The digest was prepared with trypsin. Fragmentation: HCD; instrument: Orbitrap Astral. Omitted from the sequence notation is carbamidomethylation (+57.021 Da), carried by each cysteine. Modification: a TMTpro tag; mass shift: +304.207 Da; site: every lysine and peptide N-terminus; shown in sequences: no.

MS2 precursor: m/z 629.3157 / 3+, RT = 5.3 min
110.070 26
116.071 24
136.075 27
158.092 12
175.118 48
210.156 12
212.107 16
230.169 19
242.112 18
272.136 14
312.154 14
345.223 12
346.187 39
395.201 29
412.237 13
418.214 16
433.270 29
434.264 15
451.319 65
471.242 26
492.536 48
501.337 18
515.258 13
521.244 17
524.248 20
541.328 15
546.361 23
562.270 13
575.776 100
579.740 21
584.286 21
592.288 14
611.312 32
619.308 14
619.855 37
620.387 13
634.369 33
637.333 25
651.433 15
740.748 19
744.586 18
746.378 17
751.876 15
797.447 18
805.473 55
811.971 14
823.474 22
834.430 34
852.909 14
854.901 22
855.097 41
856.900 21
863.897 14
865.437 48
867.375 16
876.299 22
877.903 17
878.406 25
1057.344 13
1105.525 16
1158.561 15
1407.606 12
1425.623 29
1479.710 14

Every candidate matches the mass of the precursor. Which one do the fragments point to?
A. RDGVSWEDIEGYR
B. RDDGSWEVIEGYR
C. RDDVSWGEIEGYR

B. Matched b and y fragment ions: 6 for A, 10 for B and 7 for C.

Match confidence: confident
Peak labels: 136.075 [imm Y], 158.092 [y(1)-NH3+], 175.118 [y(1)+], 346.187 [b(3)++], 395.201 [y(3)+], 418.214 [b(5)++], 471.242 [EVIE internal], 524.248 [y(4)+], 575.776 [b(7)++], 637.333 [y(5)+], 746.378 [b(10)++], 865.437 [y(7)+], 1407.606 [y(12)-H2O+], 1425.623 [y(12)+]